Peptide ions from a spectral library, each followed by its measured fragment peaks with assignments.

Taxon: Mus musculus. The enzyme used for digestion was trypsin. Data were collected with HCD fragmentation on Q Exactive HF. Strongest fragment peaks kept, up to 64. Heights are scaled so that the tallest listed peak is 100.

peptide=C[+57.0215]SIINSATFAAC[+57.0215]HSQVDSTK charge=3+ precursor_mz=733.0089
343.144[100] <b3-H2O>
248.070[74] <b2>
361.154[67] <b3>
230.060[65] <b2-H2O>
129.103[47] <y1-H2O>
220.075[45] <a2>
157.061[35]
764.380[34] <y7>
335.193[31] <y3>
139.050[31]
901.442[30] <y8>
133.043[30] <a1>
202.082[27] <internal-NS>
120.081[27] <immonium F>
1132.506[26] <y10>
450.219[25] <y4>
1203.542[22] <y11>
147.113[22] <y1>
1061.467[22] <y9>
111.056[19]
130.087[17] <y1-NH3>
1350.615[17] <y12>
110.072[16] <immonium H>
248.161[15] <y2>
129.066[14]
356.157[14]
173.129[14] <internal-SI-CO>
228.135[14] <internal-IN>
199.181[14]
175.054[13]
316.114[12]
1451.654[12] <y13>
869.361[11]
273.119[11] <internal-NSA>
333.159[11] <a3>
136.076[10]
315.166[10] <internal-INS>
202.065[10]
242.114[10]
201.124[10] <internal-SI>
387.151[10]
549.288[9] <y5>
249.124[9] <internal-TF>
127.087[8]
389.183[8]
203.049[8]
320.161[8] <internal-ATF>
175.119[8]
339.130[8]
221.129[8] <internal-TF-CO>
302.150[8] <internal-ATF-H2O>
252.135[7]
297.156[7] <internal-INS-H2O>
298.097[7] <internal-C[+57.0215]H>
161.038[7]
219.113[7] <internal-FA>
602.275[7] <y11++>
174.088[7] <internal-NS-CO>
368.193[7]
798.320[7]
683.293[7]
316.133[7]
981.476[7]
255.109[6] <internal-NSA-H2O>
Assignment confidence: very strong

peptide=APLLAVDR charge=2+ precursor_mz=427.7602
573.337[100] <y5>
686.421[65] <y6>
460.252[63] <y4>
175.119[58] <y1>
183.150[54] <internal-PL-CO>
169.097[47] <b2>
141.102[45] <a2>
129.103[33]
110.072[32]
211.145[29] <internal-PL>
489.268[23]
218.150[19]
173.129[18]
147.113[18]
324.131[18]
282.182[17] <b3>
273.119[15] <y2-NH3>
130.087[14]
306.120[14]
272.124[12]
199.181[11] <internal-LL-CO>
389.215[11] <y3>
317.219[10]
556.383[9]
783.474[9] <y7>
120.081[8]
227.176[7] <internal-LL>
158.093[7] <y1-NH3>
286.140[7] <internal-AVD>
201.124[7]
661.315[7]
324.229[7] <internal-PLL>
372.188[6] <y3-NH3>
298.213[6] <internal-LLA>
187.108[6]
136.076[6]
200.140[6]
143.118[6] <internal-AV-CO>
235.119[5]
185.129[5] <internal-LA>
155.082[5]
185.165[5]
172.108[5]
556.310[5] <y5-NH3>
171.113[5] <internal-AV>
170.060[5]
367.271[4] <a4>
116.071[4]
264.171[4] <b3-H2O>
392.194[4]
660.314[4]
159.092[4]
478.206[4]
443.226[4] <y4-NH3>
642.346[4]
158.056[4]
756.500[4]
288.110[4]
267.109[4]
395.266[4] <b4>
212.103[4]
592.291[4]
679.324[3]
274.130[3]
Assignment confidence: very strong

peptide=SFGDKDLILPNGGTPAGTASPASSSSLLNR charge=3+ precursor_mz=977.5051
1031.550[100] <y10>
1118.582[44] <y11>
989.532[29] <b9>
876.449[24] <b8>
1315.690[24]
863.460[23] <y8>
1515.779[22] <y16>
212.103[20] <internal-PN>
1189.620[19] <y12>
763.363[19] <b7>
226.119[18] <internal-PAG>
1347.690[15] <y14>
169.097[15] <internal-PA>
409.184[15]
776.427[14] <y7>
392.157[12]
467.227[11]
934.497[10] <y9>
141.103[10] <internal-PA-CO>
175.119[9] <y1>
1290.664[9] <y13>
485.237[9] <internal-PAGTAS>
269.124[8] <internal-PNG>
303.310[8]
283.177[8]
309.156[8]
689.395[8] <y6>
207.113[7] <a2>
427.195[7] <internal-PNGGT>
650.279[7] <b6>
971.520[7] <b9-H2O>
755.430[7]
129.103[7]
602.364[7] <y5>
642.346[7]
858.436[7] <b8-H2O>
410.167[6]
327.166[6] <internal-GTPA>
260.125[6] <internal-TAS>
244.129[6] <internal-DK>
242.114[5] <internal-TAS-H2O>
311.172[5]
380.193[5]
309.120[5]
632.268[5] <b6-H2O>
256.129[5] <internal-GTP>
289.162[5] <y2>
120.081[5] <immonium F>
1497.762[5] <y16-H2O>
115.087[5]
283.141[5]
339.203[4]
399.200[4]
583.380[4]
648.337[4]
577.276[4]
758.893[4]
515.332[4] <y4>
745.352[4] <b7-H2O>
407.157[4] <b4>
529.266[4]
961.534[4] <a9>
110.072[4]
535.252[4] <b5>
Assignment confidence: very strong